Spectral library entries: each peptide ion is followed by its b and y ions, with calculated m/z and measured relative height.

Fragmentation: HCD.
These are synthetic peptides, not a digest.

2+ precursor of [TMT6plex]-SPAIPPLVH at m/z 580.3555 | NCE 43
(156.077,73) [y1]
(255.145,12) [y2]
(317.202,21) [b1]
(414.255,2) [b2]
(465.282,3) [y4]
(485.292,86) [b3]
(562.335,7) [y5]
(598.376,100) [b4]
(695.429,3) [b5]
(905.566,1) [b7]

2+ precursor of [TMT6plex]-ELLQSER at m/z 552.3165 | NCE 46
(175.119,96) [y1]
(304.162,8) [y2]
(359.213,79) [b1]
(391.194,9) [y3]
(472.297,100) [b2]
(519.252,7) [y4]
(585.381,54) [b3]
(632.336,11) [y5]
(713.440,20) [b4]
(745.420,24) [y6]
(800.472,6) [b5]

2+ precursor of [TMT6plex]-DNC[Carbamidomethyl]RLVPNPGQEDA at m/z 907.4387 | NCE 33
(205.082,13) [y2]
(334.124,4) [y3]
(345.197,50) [b1]
(459.240,8) [b2]
(462.183,4) [y4]
(542.792,11) [b7 2+]
(599.814,63) [b8 2+]
(616.257,100) [y6]
(619.271,6) [b3]
(648.340,21) [b9 2+]
(676.851,38) [b10 2+]
(740.880,53) [b11 2+]
(775.372,25) [b4]
(805.401,26) [b12 2+]
(827.353,24) [y8]
(862.915,73) [b13 2+]
(888.456,18) [b5]
(987.524,46) [b6]
(1195.607,3) [y11]
(1198.620,57) [b8]
(1352.694,8) [b10]
(1469.680,14) [y13]

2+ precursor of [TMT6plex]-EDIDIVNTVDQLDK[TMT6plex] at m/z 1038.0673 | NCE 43
(359.213,26) [b1]
(376.276,74) [y1]
(474.240,88) [b2]
(491.303,13) [y2]
(587.324,10) [b3]
(604.387,7) [y3]
(702.351,100) [b4]
(732.445,10) [y4]
(815.435,20) [b5]
(847.472,5) [y5]
(914.503,9) [b6]
(946.541,2) [y6]
(1028.546,5) [b7]
(1047.588,2) [y7]
(1129.594,1) [b8]
(1161.631,1) [y8]